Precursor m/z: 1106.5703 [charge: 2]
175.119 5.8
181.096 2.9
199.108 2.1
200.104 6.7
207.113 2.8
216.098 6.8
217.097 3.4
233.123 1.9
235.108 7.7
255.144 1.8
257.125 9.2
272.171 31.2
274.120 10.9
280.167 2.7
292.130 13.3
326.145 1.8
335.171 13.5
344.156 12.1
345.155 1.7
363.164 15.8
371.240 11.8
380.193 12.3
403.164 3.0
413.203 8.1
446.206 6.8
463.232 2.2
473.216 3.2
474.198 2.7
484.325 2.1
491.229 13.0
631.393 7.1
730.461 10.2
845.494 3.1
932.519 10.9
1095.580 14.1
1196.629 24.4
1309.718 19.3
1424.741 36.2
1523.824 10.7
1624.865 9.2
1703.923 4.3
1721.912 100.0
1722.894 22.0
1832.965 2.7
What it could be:
1) FSGAQPTVDLTYSDVFLVPR | confident, 99%
PTMs: none
Chemical formula: C102H154N24O31
Calculated mass: 2211.1212 Da
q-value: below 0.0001
Precursor neutral mass: 2211.126 Da
Assignments:
y15: 1721.912
y12: 1424.741
y2: 272.171
y10: 1196.629
y11: 1309.718
b4: 363.164
y9: 1095.580
a4: 335.171
b3: 292.130
b5: 491.229
internal SGAQ: 344.156
y3: 371.240
y8: 932.519
b3-H2O: 274.120
y13: 1523.824
y6: 730.461
internal GAQ: 257.125
y14: 1624.865
internal PTVD: 413.203
b2: 235.108
y5: 631.393
internal SGA: 216.098
internal AQ: 200.104
y1: 175.119
b2-H2O: 217.097
b5-H2O: 473.216
y7: 845.494
internal PT-H2O: 181.096
a2: 207.113
y16-NH3: 1832.965
b5-NH3: 474.198
a5: 463.232
internal PT: 199.108
y4: 484.325
y2-NH3: 255.144
b4-H2O: 345.155

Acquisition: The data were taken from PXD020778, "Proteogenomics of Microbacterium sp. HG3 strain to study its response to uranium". The specimen is from Microbacterium sp. Recorded for this sample: strain: HG3. The enzyme used for digestion was trypsin. Analysis was carried out on Q Exactive HF.